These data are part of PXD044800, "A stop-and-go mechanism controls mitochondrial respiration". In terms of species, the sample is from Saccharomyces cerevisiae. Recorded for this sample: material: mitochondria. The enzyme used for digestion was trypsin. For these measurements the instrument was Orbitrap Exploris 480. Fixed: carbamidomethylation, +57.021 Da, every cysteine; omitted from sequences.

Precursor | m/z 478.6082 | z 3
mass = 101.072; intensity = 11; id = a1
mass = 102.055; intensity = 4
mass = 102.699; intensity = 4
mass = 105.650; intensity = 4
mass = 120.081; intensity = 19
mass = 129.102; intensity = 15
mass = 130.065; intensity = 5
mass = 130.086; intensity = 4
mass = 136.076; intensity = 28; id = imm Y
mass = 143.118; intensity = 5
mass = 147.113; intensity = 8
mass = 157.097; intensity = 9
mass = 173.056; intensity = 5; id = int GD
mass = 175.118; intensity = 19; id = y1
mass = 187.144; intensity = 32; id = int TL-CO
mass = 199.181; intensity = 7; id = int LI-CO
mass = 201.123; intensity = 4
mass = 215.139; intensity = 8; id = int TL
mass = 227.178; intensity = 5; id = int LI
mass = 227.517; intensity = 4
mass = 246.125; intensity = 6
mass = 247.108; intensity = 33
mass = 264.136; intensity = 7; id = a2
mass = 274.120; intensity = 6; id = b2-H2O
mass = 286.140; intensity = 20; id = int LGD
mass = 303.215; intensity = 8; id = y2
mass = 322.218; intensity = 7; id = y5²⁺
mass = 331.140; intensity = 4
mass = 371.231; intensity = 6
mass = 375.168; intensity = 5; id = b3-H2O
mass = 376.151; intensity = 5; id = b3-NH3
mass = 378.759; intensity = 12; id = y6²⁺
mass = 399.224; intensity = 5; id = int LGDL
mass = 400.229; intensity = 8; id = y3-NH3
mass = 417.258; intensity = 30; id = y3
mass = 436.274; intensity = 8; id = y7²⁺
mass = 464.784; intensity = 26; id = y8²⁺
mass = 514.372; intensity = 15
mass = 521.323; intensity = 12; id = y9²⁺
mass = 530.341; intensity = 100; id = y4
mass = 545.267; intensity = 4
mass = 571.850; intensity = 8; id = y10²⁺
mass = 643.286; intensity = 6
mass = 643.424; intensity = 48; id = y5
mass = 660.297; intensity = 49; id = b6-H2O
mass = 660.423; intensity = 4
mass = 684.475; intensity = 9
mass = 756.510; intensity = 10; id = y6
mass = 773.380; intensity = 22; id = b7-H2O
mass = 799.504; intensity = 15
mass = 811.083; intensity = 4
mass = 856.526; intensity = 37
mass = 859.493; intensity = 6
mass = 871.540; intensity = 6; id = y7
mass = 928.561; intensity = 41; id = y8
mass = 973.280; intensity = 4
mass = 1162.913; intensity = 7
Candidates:
1. QYTLGDLILNKR (confidence 99%)
Molecular formula: C64H108N18O19
Calculated mass: 1432.8038 Da
Mass error: -0.7 ppm
Intensity explained: 69%
Bond coverage: 10 of 11
Protein match: COX3 mRNA-specific translational activator PET494 (PET494, P07390)
Residues: 169-180
Organism: Saccharomyces cerevisiae
Precursor neutral mass: 1432.803 Da
Stretches of unproven order: Q1-Y2